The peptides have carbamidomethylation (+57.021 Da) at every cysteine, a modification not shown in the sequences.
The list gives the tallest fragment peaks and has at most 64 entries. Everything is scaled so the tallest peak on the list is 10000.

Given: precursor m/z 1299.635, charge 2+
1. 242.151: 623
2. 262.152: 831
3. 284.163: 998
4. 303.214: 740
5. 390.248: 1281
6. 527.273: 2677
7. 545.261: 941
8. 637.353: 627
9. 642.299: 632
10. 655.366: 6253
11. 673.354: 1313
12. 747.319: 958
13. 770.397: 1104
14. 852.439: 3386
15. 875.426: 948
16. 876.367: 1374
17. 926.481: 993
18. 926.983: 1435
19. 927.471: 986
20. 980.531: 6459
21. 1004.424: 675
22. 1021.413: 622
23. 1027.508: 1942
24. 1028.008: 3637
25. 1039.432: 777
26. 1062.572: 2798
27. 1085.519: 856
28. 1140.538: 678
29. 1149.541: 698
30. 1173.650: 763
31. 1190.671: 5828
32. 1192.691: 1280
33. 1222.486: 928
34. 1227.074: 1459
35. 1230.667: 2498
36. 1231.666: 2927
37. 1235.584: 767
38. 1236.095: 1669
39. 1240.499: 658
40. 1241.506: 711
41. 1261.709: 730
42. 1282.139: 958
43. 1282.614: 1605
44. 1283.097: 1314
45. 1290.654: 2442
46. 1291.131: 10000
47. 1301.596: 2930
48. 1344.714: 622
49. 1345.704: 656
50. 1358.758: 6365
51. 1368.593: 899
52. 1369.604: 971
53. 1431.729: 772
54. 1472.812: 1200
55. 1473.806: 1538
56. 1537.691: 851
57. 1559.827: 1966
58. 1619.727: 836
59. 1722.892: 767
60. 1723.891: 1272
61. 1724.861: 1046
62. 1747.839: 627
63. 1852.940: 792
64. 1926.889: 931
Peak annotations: int. LQ at 242.151; b3-H2O at 284.163; y2 at 303.214; y3 at 390.248; b5 at 545.261; y5-H2O at 637.353; y5 at 655.366; b7 at 747.319; y6 at 770.397; b8 at 876.367; y16^2 at 926.481; y16^2 M+1 at 926.983; y8 at 980.531; b9-H2O at 1021.413; y18^2 at 1027.508; y18^2 M+1 at 1028.008; b9 at 1039.432; y20-NH3^2 at 1140.538; y10-NH3 at 1173.650; y10 at 1190.671; b11-H2O at 1222.486; b11 at 1240.499; b11 M+1 at 1241.506; y11 at 1261.709; precursor-NH3^2 at 1291.131; y12 at 1358.758; y13 at 1472.812; y13 M+1 at 1473.806; y14 at 1559.827; y15 at 1722.892; y15 M+1 at 1723.891; b18-NH3 at 1926.889
Candidates, best first: {"STLQDSDEYSNPAPLPLDQHSRK": "99%"}
Modifications: none
Chemical formula: C110H172N32O41
Monoisotopic mass: 2597.2358 Da
Share of listed intensity explained: 60%
Backbone bonds with an ion: 13 of 22
Neutral mass: 2597.255 Da
Stretches of unproven order: S1-D5, S6-D7, P14-L15, P16-L17, Q19-H20, R22-K23

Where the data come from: Sample source (organism): Homo sapiens. Proteolysis: trypsin. Fragmentation type: HCD.